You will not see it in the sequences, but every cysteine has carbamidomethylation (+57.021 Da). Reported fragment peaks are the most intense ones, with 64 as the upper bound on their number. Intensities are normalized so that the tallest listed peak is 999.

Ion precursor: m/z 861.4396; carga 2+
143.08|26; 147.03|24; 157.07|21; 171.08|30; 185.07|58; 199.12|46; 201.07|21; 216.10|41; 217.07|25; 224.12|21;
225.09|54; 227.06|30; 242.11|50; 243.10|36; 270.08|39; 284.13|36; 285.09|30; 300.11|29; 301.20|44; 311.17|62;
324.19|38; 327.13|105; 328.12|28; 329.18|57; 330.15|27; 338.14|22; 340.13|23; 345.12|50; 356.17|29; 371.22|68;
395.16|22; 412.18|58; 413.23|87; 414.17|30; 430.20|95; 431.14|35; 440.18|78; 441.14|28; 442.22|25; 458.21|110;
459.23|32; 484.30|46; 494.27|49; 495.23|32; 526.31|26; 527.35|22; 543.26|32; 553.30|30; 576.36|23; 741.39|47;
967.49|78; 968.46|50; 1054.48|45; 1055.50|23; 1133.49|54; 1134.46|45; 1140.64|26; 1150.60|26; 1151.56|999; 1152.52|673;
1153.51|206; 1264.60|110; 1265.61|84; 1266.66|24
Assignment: ESAGLIPSPELQEWR[Label:13C(6)15N(4)] (near certain)
PTMs: a heavy SILAC label on R15 | Chemical formula: C70[13C]6H118N16[15N]4O25 | Share of listed intensity explained: 66% | From protein: 55 kDa erythrocyte membrane protein (MPP1, Q00013) | Location: 213-227 | Taxon: Homo sapiens | Residues the ladder does not order: E1-S2, A3-G4, P9-E10, L11-E13
What each peak is: 185.07: y1, 371.22: y2, 741.39: y5, 967.49: y7, 484.30: y7 2+, 1054.48: y8, 1151.56: y9, 576.36: y9 2+, 1264.60: y10, 217.07: b2, 345.12: b4, 458.21: b5, 1133.49: y9-H2O, 199.12: b2-H2O, 270.08: b3-H2O, 327.13: b4-H2O, 440.18: b5-H2O, 553.30: b6-H2O, 430.20: a5, 543.26: a6, 459.23: b5 iso1, 968.46: y7 iso1, 1055.50: y8 iso1, 1152.52: y9 iso1, 1265.61: y10 iso1

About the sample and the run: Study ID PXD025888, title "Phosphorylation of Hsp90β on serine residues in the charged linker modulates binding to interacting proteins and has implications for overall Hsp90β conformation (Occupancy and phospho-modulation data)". In terms of species, the sample is from Homo sapiens. MS used: Orbitrap Fusion. Fragments were measured at unit resolution, so match them within 0.5 m/z.